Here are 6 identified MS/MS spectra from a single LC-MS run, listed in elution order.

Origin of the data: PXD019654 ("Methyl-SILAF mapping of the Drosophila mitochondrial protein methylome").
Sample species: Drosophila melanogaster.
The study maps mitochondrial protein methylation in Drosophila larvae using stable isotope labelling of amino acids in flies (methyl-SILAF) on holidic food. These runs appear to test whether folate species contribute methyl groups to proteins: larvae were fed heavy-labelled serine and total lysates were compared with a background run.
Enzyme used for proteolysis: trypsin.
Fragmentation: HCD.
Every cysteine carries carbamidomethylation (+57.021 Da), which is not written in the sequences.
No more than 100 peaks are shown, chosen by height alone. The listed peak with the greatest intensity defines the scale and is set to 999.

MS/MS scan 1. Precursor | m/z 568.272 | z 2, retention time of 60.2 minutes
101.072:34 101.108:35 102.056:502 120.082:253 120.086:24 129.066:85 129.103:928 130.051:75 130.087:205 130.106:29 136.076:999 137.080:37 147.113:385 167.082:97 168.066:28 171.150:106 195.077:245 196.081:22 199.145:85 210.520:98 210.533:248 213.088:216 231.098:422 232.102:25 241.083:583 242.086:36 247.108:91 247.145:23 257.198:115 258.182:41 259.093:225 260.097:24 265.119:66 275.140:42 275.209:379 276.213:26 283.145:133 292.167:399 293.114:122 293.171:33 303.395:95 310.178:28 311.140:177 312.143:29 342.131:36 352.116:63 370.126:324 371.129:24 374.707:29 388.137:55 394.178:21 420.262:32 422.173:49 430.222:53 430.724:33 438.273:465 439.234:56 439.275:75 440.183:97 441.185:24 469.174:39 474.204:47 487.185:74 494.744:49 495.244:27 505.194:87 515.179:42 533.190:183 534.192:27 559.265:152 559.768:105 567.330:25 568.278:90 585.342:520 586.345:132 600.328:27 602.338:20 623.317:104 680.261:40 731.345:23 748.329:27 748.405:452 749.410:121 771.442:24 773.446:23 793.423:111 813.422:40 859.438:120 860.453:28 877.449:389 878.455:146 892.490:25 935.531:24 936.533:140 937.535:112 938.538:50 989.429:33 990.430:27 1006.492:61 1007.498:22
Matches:
* EEEYFYKK (prob. 99%)
Annotated peaks: 101.108 K immonium, 102.056 a1, 120.082 F immonium, 129.103 y1-H2O, 130.087 y1-NH3, 130.106 y1-H2O isotope, 136.076 Y immonium, 137.080 Y immonium isotope, 147.113 y1, 231.098 a2, 232.102 a2 isotope, 241.083 b2-H2O, 242.086 b2-H2O isotope, 257.198 y2-H2O, 258.182 y2-NH3, 259.093 b2, 260.097 b2 isotope, 265.119 int. EY-CO, 275.209 y2, 276.213 y2 isotope, 283.145 int. YF-CO, 292.167 int. YK, 293.114 int. EY, 293.171 int. YK isotope, 311.140 int. YF, 312.143 int. YF isotope, 370.126 b3-H2O, 371.129 b3-H2O isotope, 374.707 y5++, 388.137 b3, 420.262 y3-H2O, 422.173 int. EYF-H2O, 430.222 y6-H2O++, 430.724 y6-H2O++ isotope, 438.273 y3, 439.234 int. FYK, 439.275 y3 isotope, 440.183 int. EYF, 441.185 int. EYF isotope, 474.204 int. YFY, 494.744 y7-H2O++, 495.244 y7-H2O++ isotope, 533.190 b4-H2O, 534.192 b4-H2O isotope, 559.265 precursor-H2O++, 559.768 precursor-H2O++ isotope, 567.330 y4-H2O, 585.342 y4, 586.345 y4 isotope, 680.261 b5-H2O, 748.405 y5, 749.410 y5 isotope, 859.438 y6-H2O, 877.449 y6, 878.455 y6 isotope, 989.429 b7, 990.430 b7 isotope, 1006.492 y7, 1007.498 y7 isotope
Probable co-eluting peptide: AKVNNASQVGLGYQQK/3 at m/z 568.98, with 623.317 y5, 793.423 y7, 813.422 b8, 892.490 y8

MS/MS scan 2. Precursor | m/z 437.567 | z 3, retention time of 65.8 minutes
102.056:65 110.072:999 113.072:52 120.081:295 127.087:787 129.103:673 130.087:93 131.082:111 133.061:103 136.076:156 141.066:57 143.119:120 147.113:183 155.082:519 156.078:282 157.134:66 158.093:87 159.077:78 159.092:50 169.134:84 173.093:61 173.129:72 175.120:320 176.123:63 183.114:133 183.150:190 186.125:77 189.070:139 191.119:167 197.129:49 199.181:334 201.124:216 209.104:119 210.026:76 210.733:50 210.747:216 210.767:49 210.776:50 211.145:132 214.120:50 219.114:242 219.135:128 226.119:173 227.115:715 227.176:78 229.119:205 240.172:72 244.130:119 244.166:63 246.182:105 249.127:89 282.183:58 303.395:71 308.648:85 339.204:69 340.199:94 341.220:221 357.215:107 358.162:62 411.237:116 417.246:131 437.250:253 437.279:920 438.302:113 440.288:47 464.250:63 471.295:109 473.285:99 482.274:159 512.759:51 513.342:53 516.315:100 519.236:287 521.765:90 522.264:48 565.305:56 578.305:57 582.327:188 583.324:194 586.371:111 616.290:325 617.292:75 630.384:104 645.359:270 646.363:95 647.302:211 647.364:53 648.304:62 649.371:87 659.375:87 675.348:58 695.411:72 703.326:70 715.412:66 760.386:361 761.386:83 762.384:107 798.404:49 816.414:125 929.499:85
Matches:
* KLDPQLPPSCR (prob. 90%)
Annotated peaks: 158.093 y1-NH3, 175.120 y1, 176.123 y1 isotope, 308.648 y5++, 339.204 b3-H2O, 357.215 b3, 519.236 y4, 565.305 b5-NH3, 582.327 b5, 616.290 y5, 617.292 y5 isotope, 695.411 b6

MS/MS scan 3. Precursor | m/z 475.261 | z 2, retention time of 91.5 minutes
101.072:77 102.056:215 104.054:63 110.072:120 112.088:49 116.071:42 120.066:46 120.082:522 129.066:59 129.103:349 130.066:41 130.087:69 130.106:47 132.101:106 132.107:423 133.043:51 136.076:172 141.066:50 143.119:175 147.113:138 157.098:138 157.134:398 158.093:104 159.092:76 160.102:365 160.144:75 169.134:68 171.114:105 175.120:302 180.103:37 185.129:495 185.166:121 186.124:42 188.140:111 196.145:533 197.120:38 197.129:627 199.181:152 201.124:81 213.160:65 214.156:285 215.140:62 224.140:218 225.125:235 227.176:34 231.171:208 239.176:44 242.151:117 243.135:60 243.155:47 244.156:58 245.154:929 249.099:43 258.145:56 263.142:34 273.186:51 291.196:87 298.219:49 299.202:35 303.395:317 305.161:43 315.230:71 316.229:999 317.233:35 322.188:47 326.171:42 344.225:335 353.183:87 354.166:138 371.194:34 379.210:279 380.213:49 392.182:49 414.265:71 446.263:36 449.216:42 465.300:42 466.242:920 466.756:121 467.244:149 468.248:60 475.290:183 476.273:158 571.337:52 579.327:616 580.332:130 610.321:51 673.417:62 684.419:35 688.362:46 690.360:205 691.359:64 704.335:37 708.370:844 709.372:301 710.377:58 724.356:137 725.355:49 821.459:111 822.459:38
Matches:
* QLELSGFR (prob. 99%)
Annotated peaks: 101.072 a1, 102.056 E immonium, 112.088 R-NH3 immonium, 120.082 F immonium, 158.093 y1-NH3, 175.120 y1, 214.156 a2, 224.140 b2-H2O, 225.125 b2-NH3, 242.151 b2, 243.155 b2 isotope, 258.145 int. LSG, 305.161 y2-NH3, 322.188 y2, 353.183 b3-H2O, 354.166 b3-NH3, 371.194 b3, 379.210 y3, 380.213 y3 isotope, 449.216 y4-NH3, 466.242 y4, 467.244 y4 isotope, 468.248 y4 2nd isotope, 579.327 y5, 580.332 y5 isotope, 610.321 b6-H2O, 690.360 y6-H2O, 691.359 y6-H2O isotope, 708.370 y6, 709.372 y6 isotope, 710.377 y6 2nd isotope, 821.459 y7, 822.459 y7 isotope

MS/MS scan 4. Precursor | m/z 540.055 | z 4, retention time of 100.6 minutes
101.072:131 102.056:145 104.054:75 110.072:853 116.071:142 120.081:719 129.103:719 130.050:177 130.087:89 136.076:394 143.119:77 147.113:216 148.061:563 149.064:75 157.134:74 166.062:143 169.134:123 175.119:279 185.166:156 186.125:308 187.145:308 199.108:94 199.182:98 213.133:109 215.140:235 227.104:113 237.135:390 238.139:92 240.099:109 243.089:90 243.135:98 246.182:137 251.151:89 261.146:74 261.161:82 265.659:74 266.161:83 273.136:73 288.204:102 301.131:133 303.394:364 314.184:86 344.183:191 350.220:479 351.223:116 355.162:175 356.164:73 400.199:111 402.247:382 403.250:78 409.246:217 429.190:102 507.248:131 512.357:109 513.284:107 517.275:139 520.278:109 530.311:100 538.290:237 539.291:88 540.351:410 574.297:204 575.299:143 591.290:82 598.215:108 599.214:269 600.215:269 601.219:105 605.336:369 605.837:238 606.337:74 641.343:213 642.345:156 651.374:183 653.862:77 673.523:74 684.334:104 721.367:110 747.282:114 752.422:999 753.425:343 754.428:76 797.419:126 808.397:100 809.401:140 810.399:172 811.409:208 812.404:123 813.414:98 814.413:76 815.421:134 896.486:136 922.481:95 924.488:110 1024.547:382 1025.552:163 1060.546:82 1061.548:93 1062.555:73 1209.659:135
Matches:
* GKGAVLRPSLDDPVTIEYVK (prob. 99%)
Annotated peaks: 102.056 E immonium, 129.103 y1-H2O, 130.087 y1-NH3, 136.076 Y immonium, 147.113 y1, 186.125 b2, 246.182 y2, 314.184 b4, 344.183 int. TIE, 409.246 y3, 507.248 int. TIEY, 520.278 y4-H2O, 538.290 y4, 539.291 y4 isotope, 605.336 b12++, 605.837 b12++ isotope, 606.337 b12++ 2nd isotope, 651.374 y5, 653.862 b13++, 752.422 y6, 753.425 y6 isotope, 754.428 y6 2nd isotope, 1209.659 b12

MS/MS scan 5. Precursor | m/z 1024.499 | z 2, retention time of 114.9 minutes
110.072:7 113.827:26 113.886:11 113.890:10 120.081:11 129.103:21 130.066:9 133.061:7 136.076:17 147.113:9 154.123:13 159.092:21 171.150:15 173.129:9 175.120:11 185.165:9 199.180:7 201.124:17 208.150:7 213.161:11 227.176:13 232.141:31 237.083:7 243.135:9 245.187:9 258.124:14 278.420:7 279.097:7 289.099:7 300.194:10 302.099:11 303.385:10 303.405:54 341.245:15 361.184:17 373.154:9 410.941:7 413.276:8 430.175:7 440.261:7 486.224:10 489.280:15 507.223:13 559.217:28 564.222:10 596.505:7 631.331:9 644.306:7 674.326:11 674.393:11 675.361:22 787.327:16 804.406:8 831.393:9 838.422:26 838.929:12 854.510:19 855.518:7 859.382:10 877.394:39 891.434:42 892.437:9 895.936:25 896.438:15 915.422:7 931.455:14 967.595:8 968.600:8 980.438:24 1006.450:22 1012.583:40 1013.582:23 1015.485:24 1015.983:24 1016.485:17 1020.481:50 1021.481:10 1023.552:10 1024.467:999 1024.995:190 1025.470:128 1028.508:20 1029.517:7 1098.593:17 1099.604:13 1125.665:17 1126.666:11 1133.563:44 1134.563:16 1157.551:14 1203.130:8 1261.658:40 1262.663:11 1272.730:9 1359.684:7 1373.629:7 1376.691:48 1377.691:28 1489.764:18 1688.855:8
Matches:
* WADGEIDKIESEWKEGR (prob. 99%)
Annotated peaks: 159.092 W immonium, 175.120 y1, 232.141 y2, 243.135 int. EI, 258.124 b2, 302.099 int. DGE, 361.184 y3, 373.154 b3, 430.175 b4, 489.280 y4, 559.217 b5, 631.331 y10++, 675.361 y5, 787.327 b7, 804.406 y6, 838.422 y14++, 838.929 y14++ isotope, 891.434 y7, 892.437 y7 isotope, 895.936 y15++, 896.438 y15++ isotope, 915.422 b8, 931.455 y16++, 1015.485 precursor-H2O++, 1015.983 precursor-H2O++ isotope, 1016.485 precursor-H2O++ 2nd isotope, 1020.481 y8, 1021.481 y8 isotope, 1028.508 b9, 1029.517 b9 isotope, 1133.563 y9, 1134.563 y9 isotope, 1157.551 b10, 1261.658 y10, 1262.663 y10 isotope, 1373.629 b12, 1376.691 y11, 1377.691 y11 isotope, 1489.764 y12

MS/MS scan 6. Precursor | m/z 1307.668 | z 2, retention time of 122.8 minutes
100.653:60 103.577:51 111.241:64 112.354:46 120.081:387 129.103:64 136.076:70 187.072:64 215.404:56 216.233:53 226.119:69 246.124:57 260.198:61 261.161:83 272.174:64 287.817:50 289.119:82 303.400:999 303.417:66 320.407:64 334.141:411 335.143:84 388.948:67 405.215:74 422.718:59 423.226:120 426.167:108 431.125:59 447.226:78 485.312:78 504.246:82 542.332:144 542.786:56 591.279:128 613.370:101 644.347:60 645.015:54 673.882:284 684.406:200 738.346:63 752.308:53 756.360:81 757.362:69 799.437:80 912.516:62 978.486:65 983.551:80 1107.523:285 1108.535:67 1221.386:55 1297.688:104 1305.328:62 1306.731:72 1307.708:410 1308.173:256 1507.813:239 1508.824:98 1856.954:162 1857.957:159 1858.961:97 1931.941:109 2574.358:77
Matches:
* GVDGVLWGGHEPLNAEALDAAGPQLK (prob. 90%)
Annotated peaks: 129.103 a2, 226.119 int. AGP, 260.198 y2, 485.312 y4, 542.332 y5, 613.370 y6, 684.406 y7, 799.437 y8, 912.516 y9, 978.486 b10, 983.551 y10, 1107.523 b11, 1108.535 b11 isotope, 1297.688 y13, 1507.813 y15, 1508.824 y15 isotope